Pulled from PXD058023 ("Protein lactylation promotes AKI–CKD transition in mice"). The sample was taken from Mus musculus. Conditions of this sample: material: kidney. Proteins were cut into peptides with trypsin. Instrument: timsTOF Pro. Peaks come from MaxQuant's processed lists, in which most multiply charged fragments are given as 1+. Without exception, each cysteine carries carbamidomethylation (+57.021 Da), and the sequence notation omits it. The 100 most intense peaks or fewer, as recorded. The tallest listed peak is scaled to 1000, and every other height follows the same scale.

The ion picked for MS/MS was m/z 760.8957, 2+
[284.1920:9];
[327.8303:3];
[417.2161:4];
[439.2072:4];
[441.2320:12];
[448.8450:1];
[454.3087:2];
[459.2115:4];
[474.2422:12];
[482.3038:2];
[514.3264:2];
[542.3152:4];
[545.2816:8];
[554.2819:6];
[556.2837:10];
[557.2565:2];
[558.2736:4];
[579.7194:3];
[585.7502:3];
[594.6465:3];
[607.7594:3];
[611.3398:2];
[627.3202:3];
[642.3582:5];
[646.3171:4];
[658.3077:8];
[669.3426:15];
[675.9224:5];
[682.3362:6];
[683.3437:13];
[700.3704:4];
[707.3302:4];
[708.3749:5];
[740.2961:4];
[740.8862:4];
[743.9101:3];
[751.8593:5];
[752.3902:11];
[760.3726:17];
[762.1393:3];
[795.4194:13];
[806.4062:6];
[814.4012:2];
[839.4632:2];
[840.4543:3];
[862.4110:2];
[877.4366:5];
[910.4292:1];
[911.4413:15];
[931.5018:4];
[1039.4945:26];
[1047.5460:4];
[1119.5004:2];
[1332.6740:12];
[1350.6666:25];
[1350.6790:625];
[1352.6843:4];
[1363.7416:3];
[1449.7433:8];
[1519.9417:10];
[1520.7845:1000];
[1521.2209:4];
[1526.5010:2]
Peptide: AVPK[+86.0368]EDIHAGGGGAR (35%) or none of these (65%)
Assignments: [(417.2161, "y5"), (474.2422, "y6"), (545.2816, "y7"), (682.3362, "y8"), (795.4194, "y9"), (1039.4945, "y11"), (627.3202, "y12++"), (1350.6790, "y13"), (1449.7433, "y14"), (482.3038, "b4"), (611.3398, "b5"), (839.4632, "b7"), (1047.5460, "b9"), (1332.6740, "y13-H2O"), (752.3902, "prec-NH3++"), (1520.7845, "prec"), (441.2320, "internal PK[+86.0368]E"), (459.2115, "internal K[+86.0368]ED"), (669.3426, "internal PK[+86.0368]EDI"), (806.4062, "internal PK[+86.0368]EDIH")]